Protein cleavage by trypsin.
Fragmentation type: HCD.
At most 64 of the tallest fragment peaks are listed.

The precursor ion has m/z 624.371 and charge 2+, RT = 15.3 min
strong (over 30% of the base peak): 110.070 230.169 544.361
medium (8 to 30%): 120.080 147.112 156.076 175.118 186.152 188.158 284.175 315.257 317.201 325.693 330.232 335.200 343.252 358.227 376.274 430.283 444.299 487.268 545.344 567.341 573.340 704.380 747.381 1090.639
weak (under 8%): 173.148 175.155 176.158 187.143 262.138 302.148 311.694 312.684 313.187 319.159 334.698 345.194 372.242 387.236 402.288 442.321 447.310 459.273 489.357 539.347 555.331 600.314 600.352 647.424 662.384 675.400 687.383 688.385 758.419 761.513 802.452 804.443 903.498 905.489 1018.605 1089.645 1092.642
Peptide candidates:
- (tmt)-LTEMPAK(tmt) (prob. 0.99)
Calculated monoisotopic mass: 1246.7361 Da
Backbone bonds with an ion: 6 of 6
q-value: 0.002
Residues whose order the peaks leave open: none
Peaks accounted for:
whole tag	230.169
a1	315.257
b1	343.252
y1	376.274
y2-NH3	430.283
b2	444.299
y2	447.310
y3	544.361
a3	545.344
b3-H2O	555.331
b3	573.340
y4	675.400
b4	704.380
y5	804.443
y6	905.489